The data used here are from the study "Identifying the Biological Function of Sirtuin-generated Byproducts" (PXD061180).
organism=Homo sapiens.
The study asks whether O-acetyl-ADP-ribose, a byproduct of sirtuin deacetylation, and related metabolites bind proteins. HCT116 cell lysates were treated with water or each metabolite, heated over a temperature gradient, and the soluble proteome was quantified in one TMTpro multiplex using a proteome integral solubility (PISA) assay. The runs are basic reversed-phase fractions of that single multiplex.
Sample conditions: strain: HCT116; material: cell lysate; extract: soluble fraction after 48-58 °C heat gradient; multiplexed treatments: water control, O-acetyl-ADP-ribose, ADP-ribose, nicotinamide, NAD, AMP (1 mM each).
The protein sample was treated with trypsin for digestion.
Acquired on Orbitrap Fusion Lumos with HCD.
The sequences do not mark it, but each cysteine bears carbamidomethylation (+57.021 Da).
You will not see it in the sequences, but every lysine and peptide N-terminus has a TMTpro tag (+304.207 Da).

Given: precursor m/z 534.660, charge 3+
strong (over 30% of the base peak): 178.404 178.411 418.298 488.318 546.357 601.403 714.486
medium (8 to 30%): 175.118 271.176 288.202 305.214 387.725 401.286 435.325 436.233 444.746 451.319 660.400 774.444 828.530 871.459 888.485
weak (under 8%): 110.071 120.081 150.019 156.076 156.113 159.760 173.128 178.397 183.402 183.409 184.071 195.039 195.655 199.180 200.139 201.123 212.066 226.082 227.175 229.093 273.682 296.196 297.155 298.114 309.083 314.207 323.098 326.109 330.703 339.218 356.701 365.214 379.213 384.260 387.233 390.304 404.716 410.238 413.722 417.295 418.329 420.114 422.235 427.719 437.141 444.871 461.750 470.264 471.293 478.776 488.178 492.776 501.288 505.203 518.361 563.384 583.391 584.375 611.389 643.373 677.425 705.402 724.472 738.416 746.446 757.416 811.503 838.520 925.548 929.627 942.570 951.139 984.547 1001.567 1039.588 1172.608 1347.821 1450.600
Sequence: LQNNNLLSIIR
Match confidence: high
Modifications: only the fixed ones; Theoretical neutral mass: 1600.9585 Da; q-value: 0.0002; Cleavage: one end was not made by the enzyme
Peak labels: 173.128 internal LS-CO, 175.118 y1, 199.180 internal LL-CO, 201.123 internal LS, 227.175 internal LL, 229.093 internal NN, 271.176 y2-NH3, 288.202 y2, 296.196 internal LLS-H2O, 305.214 tag ion, 314.207 internal LLS, 384.260 y3-NH3, 390.304 a1, 401.286 y3, 418.298 b1, 471.293 y4-NH3, 488.318 y4, 518.361 a2, 546.357 b2, 583.391 y5-H2O, 584.375 y5-NH3, 601.403 y5, 643.373 b3-NH3, 660.400 b3, 714.486 y6, 746.446 a4, 757.416 b4-NH3, 774.444 b4, 811.503 y7-NH3, 828.530 y7, 871.459 b5-NH3, 888.485 b5, 925.548 y8-NH3, 942.570 y8, 984.547 b6-NH3, 1001.567 b6, 1039.588 y9-NH3